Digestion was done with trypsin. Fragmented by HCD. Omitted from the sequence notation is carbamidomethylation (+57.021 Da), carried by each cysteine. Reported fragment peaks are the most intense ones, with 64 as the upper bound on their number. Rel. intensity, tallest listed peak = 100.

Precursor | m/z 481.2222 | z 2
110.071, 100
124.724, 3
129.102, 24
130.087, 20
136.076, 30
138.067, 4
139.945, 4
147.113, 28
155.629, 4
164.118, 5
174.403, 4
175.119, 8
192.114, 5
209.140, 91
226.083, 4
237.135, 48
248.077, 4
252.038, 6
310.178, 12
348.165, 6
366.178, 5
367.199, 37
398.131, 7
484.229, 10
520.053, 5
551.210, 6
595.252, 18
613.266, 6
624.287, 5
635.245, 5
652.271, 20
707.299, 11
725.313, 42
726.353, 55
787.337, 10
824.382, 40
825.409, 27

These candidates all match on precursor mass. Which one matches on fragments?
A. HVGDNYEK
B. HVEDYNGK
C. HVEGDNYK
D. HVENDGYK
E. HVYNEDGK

Select D (HVENDGYK). Matching the b and y ions to the spectrum gives 4 for A, 5 for B, 7 for C, 9 for D and 4 for E.

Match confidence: near certain, 99%
Ion assignments: [(110.071, "immonium H"), (129.102, "y1-H2O"), (130.087, "y1-NH3"), (136.076, "immonium Y"), (147.113, "y1"), (209.140, "a2"), (237.135, "b2"), (310.178, "y2"), (348.165, "b3-H2O"), (366.178, "b3"), (367.199, "y3"), (595.252, "b5"), (635.245, "b6-NH3"), (652.271, "b6"), (707.299, "y6-H2O"), (725.313, "y6"), (824.382, "y7")]